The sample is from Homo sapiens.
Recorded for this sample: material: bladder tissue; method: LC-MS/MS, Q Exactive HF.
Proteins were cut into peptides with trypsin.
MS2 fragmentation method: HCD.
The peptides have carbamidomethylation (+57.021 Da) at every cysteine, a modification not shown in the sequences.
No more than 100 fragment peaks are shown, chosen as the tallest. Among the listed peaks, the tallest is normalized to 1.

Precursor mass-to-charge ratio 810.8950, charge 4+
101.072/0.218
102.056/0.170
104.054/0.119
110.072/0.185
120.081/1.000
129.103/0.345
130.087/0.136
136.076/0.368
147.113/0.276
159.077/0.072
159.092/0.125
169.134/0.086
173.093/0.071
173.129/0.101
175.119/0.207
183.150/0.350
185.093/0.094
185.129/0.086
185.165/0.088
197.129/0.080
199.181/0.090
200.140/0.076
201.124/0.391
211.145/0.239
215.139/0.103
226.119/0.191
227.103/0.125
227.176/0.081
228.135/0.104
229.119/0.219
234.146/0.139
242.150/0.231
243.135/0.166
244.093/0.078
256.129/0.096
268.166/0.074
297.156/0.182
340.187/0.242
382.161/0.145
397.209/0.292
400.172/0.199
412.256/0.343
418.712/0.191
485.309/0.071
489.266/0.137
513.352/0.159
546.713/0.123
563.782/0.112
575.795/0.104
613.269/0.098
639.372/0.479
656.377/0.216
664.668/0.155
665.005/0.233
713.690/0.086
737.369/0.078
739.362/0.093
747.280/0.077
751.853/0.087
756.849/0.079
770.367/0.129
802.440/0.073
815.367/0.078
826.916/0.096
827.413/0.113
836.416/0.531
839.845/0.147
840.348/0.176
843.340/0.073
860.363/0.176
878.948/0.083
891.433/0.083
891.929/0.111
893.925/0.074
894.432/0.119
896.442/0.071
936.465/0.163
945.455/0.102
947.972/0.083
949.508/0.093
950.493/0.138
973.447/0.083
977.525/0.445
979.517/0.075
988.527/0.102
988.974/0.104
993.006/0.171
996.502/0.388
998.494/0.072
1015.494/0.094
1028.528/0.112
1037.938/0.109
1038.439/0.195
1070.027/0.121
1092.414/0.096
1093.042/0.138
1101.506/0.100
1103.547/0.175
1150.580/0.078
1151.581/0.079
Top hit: ASTDNEELLQFPLELCSDSLPSHPFPPAK with an M+1 precursor
Estimated confidence: very likely
Modifications: only the fixed ones; Molecular formula: C144H219N35O48S; Monoisotopic mass: 3238.5492 Da; Explained intensity: 40%; Backbone bonds with an ion: 14 of 28; From protein: C2 domain-containing protein 5 (C2CD5, Q86YS7); Location: 816-844; Organism: Homo sapiens; Observed mass: 3239.551 Da (M+1 peak); Order taken from the database: A1-S2, T3-E7, C16-L20, P21-H23, P24-F25, P26-A28
Assignments: 101.072 -> imm Q, 102.056 -> imm E, 110.072 -> imm H, 120.081 -> imm F, 129.103 -> y1-H2O, 130.087 -> y1-NH3, 147.113 -> y1, 159.077 -> b2, 200.140 -> y2-H2O, 201.124 -> y2-NH3, 340.187 -> int PLE, 412.256 -> y4, 489.266 -> y9++, 656.377 -> y6, 664.668 -> y18+++, 665.005 -> y18+++ isotope, 713.690 -> y19+++, 747.280 -> b7, 770.367 -> y14++, 826.916 -> y15++, 827.413 -> y15++ isotope, 843.340 -> b8-NH3, 860.363 -> b8, 891.433 -> y16++, 891.929 -> y16++ isotope, 945.455 -> a9, 947.972 -> y17++, 973.447 -> b9, 977.525 -> y9, 996.502 -> y18++, 1070.027 -> y19++, 1101.506 -> b10